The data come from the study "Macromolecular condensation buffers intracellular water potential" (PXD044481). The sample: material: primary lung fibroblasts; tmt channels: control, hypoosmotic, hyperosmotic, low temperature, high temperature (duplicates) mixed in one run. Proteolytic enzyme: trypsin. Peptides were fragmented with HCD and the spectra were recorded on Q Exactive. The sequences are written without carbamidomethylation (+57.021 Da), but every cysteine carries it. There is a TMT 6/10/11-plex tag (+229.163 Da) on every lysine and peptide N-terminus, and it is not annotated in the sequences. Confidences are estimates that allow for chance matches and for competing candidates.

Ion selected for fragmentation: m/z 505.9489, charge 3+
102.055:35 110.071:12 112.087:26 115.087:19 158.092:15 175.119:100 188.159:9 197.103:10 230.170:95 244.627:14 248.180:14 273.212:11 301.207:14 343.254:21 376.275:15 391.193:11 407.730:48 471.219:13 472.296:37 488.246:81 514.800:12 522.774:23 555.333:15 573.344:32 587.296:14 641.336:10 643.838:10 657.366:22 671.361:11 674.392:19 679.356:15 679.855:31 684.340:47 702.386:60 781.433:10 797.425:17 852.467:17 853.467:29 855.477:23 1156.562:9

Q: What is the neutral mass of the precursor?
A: 1514.825 Da. Working: subtract the proton mass 1.00728 from the m/z, then multiply by 3.

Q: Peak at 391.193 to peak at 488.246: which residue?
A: Between the peaks lies a gap of 97.053, matching proline (P), for which the residue mass is 97.053.

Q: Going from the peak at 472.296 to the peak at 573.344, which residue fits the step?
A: The gap equals 101.048 and corresponds to threonine (T), which has a residue mass of 101.048.

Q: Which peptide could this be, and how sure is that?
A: LETELGRPSER
Confidence: 99%
Next best: -

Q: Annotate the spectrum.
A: 175.119 y_1, 391.193 y_3, 488.246 y_4, 244.627 y_4++, 407.730 y_7++, 522.774 y_9++, 587.296 y_10++, 343.254 b_1, 472.296 b_2, 573.344 b_3, 702.386 b_4, 514.800 b_7++, 671.361 b_10++, 158.092 y_1-NH3, 471.219 y_4-NH3, 684.340 y_6-NH3, 797.425 y_7-NH3, 1156.562 y_10-NH3, 555.333 b_3-H2O, 674.392 a_4, 102.055 immonium E, 112.087 immonium R-NH3, 230.170 intact tag